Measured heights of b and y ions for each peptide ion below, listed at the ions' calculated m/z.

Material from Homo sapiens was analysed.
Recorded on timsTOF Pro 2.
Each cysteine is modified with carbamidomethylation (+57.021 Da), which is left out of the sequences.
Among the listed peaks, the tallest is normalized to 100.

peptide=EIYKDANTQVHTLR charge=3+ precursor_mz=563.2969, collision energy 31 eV
526.310 100% y4; 641.847 82% y11++
935.447 61% b8; 468.227 52% b8++
968.527 52% y8; 723.378 48% y12++
753.437 47% y6; 1039.564 45% y9
389.251 44% y3; 854.484 42% y7
720.356 32% b6; 625.378 24% y5
325.163 23% b5++; 1154.591 22% y10
484.767 11% y8++

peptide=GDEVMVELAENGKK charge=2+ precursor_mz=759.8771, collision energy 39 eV
173.056 100% b2; 631.276 86% b6
302.098 78% b3; 888.479 71% y8
532.207 68% b5; 646.352 67% y6
575.315 59% y5; 1118.587 56% y10
401.167 55% b4; 759.436 46% y7
332.229 43% y3; 446.272 21% y4
760.318 11% b7; 987.547 10% y9

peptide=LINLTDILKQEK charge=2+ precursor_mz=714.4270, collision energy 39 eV
532.309 100% y4; 555.350 74% b5
341.218 72% b3; 783.461 61% b7
454.302 58% b4; 1201.679 58% y10
1087.636 48% y9; 404.214 47% y3
670.377 33% b6; 1152.699 32% b10
873.504 26% y7; 645.393 25% y5
974.552 13% y8; 758.477 12% y6

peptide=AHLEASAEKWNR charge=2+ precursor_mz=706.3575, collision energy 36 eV
961.485 100% y8; 522.267 94% b5
1203.612 88% y10; 809.379 71% b8
603.336 70% y4; 1090.528 70% y9
890.448 41% y7; 451.230 35% b4
732.379 35% y5; 289.162 26% y2
322.187 23% b3; 1123.553 18% b10
937.474 17% b9; 609.299 15% b6

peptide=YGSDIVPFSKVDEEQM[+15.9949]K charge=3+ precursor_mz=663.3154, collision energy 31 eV
726.856 100% y12++; 423.151 46% b4
536.235 38% b5; 912.938 35% y16++
635.304 18% b6; 894.387 18% y7
628.795 15% y10++; 677.321 15% y11++
1353.635 15% y11

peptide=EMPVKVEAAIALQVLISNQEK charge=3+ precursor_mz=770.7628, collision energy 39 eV
570.310 100% b11++; 930.525 45% y8
534.792 38% b10++; 1252.697 37% b12
813.417 36% b7; 404.214 34% y3
831.457 28% y7; 585.307 25% b5
884.455 25% b8; 518.257 23% y4
718.373 22% y6; 1058.584 19% y9
1068.576 17% b10; 457.212 10% b4
955.492 10% b9; 1479.824 10% b14
1139.613 9% b11; 605.289 8% y5
1171.668 8% y10

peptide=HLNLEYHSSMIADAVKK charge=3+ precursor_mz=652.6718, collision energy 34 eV
607.320 100% b5; 744.461 83% y7
770.383 77% b6; 251.150 68% b2
454.225 60% b7++; 365.193 57% b3
853.433 35% y15++

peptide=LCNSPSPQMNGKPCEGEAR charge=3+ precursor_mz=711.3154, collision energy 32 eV
829.375 100% y15++; 475.197 66% b4
818.346 40% y7; 388.165 39% b3
929.912 38% y17++; 274.122 35% b2
872.891 27% y16++; 1473.657 26% y13
502.235 24% y9++; 780.848 21% y14++
1560.689 20% y14; 375.199 19% y3
559.256 17% y10++; 624.777 17% y11++
659.282 17% b6; 721.293 16% y6
1009.927 16% y18++; 409.677 15% y7++
561.263 15% y5; 737.332 14% y13++
1117.505 14% y10; 879.374 13% b16++
432.220 12% y4; 786.342 12% b14++
1376.604 8% y12; 884.393 7% b8
473.724 7% y8++; 946.441 7% y8
1248.546 7% y11; 850.863 3% b15++

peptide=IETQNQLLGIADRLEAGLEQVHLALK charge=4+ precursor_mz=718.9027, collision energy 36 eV
1080.131 100% y20++; 938.536 76% y17++
472.240 66% b4; 1023.589 60% y19++
344.182 52% b3; 1181.652 48% b11
1144.160 38% y21++; 243.134 37% b2
967.047 35% y18++; 726.894 34% b13++
940.510 32% b8; 260.197 31% y2
788.962 31% y14++; 1178.689 30% y11
331.234 29% y3; 404.756 29% y7++
444.318 28% y4; 710.912 27% y13++
680.445 25% y6; 1201.182 25% y22++
654.370 23% y12++; 881.994 23% y16++
581.377 22% y5; 846.476 20% y15++
586.283 17% b5; 525.819 17% y9++
589.848 15% y11++; 808.504 14% y7
469.277 11% y8++; 714.342 11% b6
968.529 11% b18++; 937.547 10% y8
1050.631 7% y9; 554.330 6% y10++
827.426 6% b7; 340.726 5% y6++
883.476 5% b16++; 997.531 5% b9
783.436 5% b14++

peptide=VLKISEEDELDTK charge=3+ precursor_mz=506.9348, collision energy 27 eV
363.187 100% y3; 653.822 78% y11++
978.426 78% y8; 454.339 73% b4
605.314 73% y5; 476.271 70% y4
720.341 67% y6; 1065.458 62% y9
710.364 60% y12++; 248.160 55% y2
1306.637 40% y11; 849.384 37% y7
1178.542 18% y10; 1043.526 17% b9

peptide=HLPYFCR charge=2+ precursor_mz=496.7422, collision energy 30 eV
742.334 100% y5; 511.266 94% b4
482.218 78% y3; 645.281 52% y4
251.150 49% b2; 855.418 26% y6

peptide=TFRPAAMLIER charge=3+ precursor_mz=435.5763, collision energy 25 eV
417.246 100% y3; 644.352 65% b6
405.224 56% b3; 732.407 51% y6
900.497 28% y8; 775.392 24% b7
530.330 10% y4

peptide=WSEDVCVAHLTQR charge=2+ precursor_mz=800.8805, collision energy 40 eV
725.405 100% y6; 654.368 81% y5
1084.452 73% b9; 274.119 68% b2
984.504 62% y8; 824.474 60% y7
404.225 49% y3; 1083.573 42% y9
518.188 40% b4; 876.356 35% b7
777.287 29% b6; 1327.642 27% y11
1414.674 26% y12; 517.309 13% y4
1198.600 12% y10

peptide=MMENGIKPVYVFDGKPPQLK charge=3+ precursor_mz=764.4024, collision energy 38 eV
582.361 100% y5; 582.283 63% b10++
485.308 59% y4; 882.504 55% y8
646.356 44% y11++; 563.195 43% b5
506.174 40% b4; 808.464 40% y14++
515.290 38% y9++; 631.817 37% b11++
1163.559 36% b10; 1291.704 36% y11
767.477 34% y7; 804.374 28% b7
263.088 27% b2; 950.538 27% y17++
1128.641 26% y10; 260.197 22% y2
1080.580 22% y19++; 865.006 19% y15++
564.824 17% y10++; 1390.773 17% y12
388.255 12% y3; 710.456 10% y6
1029.573 10% y9